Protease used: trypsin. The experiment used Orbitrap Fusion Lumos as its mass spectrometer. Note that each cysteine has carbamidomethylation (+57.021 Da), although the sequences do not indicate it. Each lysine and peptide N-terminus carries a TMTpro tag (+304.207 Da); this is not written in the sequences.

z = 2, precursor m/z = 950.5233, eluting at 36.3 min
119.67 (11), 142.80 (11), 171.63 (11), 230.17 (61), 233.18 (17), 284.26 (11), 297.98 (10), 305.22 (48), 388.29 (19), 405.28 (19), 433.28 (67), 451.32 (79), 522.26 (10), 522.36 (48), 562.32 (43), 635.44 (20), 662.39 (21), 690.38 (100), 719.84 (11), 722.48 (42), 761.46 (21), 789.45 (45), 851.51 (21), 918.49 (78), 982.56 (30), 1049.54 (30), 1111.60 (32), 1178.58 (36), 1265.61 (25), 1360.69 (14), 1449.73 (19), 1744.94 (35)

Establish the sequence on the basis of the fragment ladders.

The precursor m/z of 950.5233 at charge 2+ translates to a neutral mass of 1899.032 Da.

Reading the y ions from the C-terminus, with water plus a proton (19.018) as the start:
y1 451.32: +432.30 = K(+304.21)
y2 522.36: +71.04 = A
y3 635.44: +113.08 = L/I
y4 722.48: +87.04 = S
y5 851.51: +129.03 = E
y6 982.56: +131.05 = M
y7 1111.60: +129.04 = E
From the final y ion to the whole peptide (MH+): 788.44 = an unassigned stretch

b ions read from the N-terminal end; the starting point is a proton (1.007):
b1 433.28: +432.27 = Q with the terminal +304.21
b2 562.32: +129.04 = E
b3 690.38: +128.06 = Q
b4 789.45: +99.07 = V
b5 918.49: +129.04 = E
b6 1049.54: +131.05 = M
b7 1178.58: +129.04 = E
b8 1265.61: +87.03 = S
b10 1449.73: +184.12 = possibly A + L/I (order not shown)
Gap between the last b ion and the whole peptide (MH+, less water): 432.30 = K(+304.21)

The peptide QEQVEMESLAK is the match, with a theoretical mass of 1899.027 Da. Caveat: nothing in these steps tells L from I.

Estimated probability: 99%
Ions assigned: intact tag 305.22; a_1 405.28; b_1 433.28; y_1 451.32; y_2 522.36; b_2 562.32; y_3 635.44; a_3 662.39; b_3 690.38; y_4 722.48; a_4 761.46; b_4 789.45; y_5 851.51; b_5 918.49; y_6 982.56; b_6 1049.54; y_7 1111.60; b_7 1178.58; b_8 1265.61; b_9-H2O 1360.69; b_10 1449.73